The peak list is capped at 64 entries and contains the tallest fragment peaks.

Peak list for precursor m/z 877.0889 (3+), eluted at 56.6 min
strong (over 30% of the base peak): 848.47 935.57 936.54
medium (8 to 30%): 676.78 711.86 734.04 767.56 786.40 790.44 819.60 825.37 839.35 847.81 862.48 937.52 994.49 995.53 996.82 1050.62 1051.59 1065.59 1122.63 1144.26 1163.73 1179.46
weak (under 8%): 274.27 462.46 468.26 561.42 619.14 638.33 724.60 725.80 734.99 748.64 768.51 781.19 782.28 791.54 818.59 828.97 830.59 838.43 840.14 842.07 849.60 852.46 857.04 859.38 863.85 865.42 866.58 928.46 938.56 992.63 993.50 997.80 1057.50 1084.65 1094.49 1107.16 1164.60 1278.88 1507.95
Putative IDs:
* (cam)-TDLNHENLKGGDDLDPNYVLSSR [0.60]
* TDLNH(cam)ENLKGGDDLDPNYVLSSR [0.05]
* something unlisted [0.35]
Same sequence; the site is what is uncertain.
Peak identities (best match): b2 at 274.27 | y4 at 462.46 | y5 at 561.42 | b5 at 638.33 | b12^2 at 676.78 | y6 at 724.60 | b13^2 at 734.04 | b6 at 767.56 | y21^3 at 786.40 | b14^2 or b21^3 at 790.44 | y15^2 at 818.59 | y7 at 838.43 | b15-H2O^2 or b15-NH3^2 at 839.35 | b15^2 at 847.81 | y8 at 935.57 | y8 13C at 936.54 | b8 at 994.49 | b8 13C at 995.53 | y18^2 at 996.82 | y9 at 1050.62 | y9 13C at 1051.59 | b19^2 at 1084.65 | b9 at 1122.63 | y10 at 1163.73 | y10 13C at 1164.60

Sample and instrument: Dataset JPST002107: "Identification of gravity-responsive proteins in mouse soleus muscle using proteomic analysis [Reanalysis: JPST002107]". The origin of the sample is Mus musculus. Digestion protease: trypsin. Instrument: LTQ Orbitrap Elite (fragmentation by CID). Fragment m/z values are accurate only to about 0.5.